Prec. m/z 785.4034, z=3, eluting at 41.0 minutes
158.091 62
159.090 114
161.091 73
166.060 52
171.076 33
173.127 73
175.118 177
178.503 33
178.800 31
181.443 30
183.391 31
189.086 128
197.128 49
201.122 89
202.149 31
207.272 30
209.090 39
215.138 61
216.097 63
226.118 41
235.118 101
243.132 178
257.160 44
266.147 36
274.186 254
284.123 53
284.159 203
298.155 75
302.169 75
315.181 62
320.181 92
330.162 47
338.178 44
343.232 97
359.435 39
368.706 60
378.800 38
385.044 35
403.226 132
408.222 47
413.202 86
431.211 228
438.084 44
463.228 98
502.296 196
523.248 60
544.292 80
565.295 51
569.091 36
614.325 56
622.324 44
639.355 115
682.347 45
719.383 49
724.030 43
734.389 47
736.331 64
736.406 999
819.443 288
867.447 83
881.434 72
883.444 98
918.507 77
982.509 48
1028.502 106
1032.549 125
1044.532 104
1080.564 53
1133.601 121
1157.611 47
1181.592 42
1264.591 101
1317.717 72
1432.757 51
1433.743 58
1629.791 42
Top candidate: TSLEIWKDALTNVM[+15.9949]PHVEVR, probability 99%
Chemical formula: C104H168N28O32S
Calculated monoisotopic mass: 2353.2100 Da
Explained intensity: 73%
Backbone bonds with an ion: 14 of 19
Source protein: Small ribosomal subunit protein uS7 (rpsG, A5FMY4)
Order not fixed by the main ion series: T1-S2, W6-A9, T11-N12
Fragment ions:
m/z 158.091: y_1-17
m/z 159.090: imm W
m/z 161.091: a_2
m/z 171.076: b_2-18
m/z 173.127: int. SL-28
m/z 175.118: y_1
m/z 189.086: b_2
m/z 197.128: int. LT-18
m/z 201.122: int. SL
m/z 215.138: int. LT
m/z 216.097: int. TN
m/z 235.118: int. PH
m/z 243.132: int. LE
m/z 257.160: y_2-17
m/z 274.186: y_2
m/z 284.159: b_3-18
m/z 302.169: b_3
m/z 315.181: int. WK
m/z 320.181: y_5^2
m/z 330.162: int. SLE
m/z 368.706: y_6^2
m/z 403.226: y_3
m/z 413.202: b_4-18
m/z 431.211: b_4
m/z 463.228: int. PHVE
m/z 502.296: y_4
m/z 544.292: b_5
m/z 622.324: y_5-17
m/z 639.355: y_5
m/z 719.383: y_6-17
m/z 736.406: y_6
m/z 819.443: y_7-64
m/z 883.444: y_7
m/z 918.507: y_8-64
m/z 982.509: y_8
m/z 1032.549: y_9-64
m/z 1044.532: b_9
m/z 1133.601: y_10-64
m/z 1157.611: b_10
m/z 1317.717: y_12-64

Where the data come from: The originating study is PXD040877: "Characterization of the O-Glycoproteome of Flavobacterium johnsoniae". The sample was prepared from Flavobacterium johnsoniae UW101. The sample: strain: UW101; material: soluble fraction; extract: SDS-PAGE gel bands, trypsin digest. The protease here was trypsin. The instrument used was Orbitrap Fusion Lumos.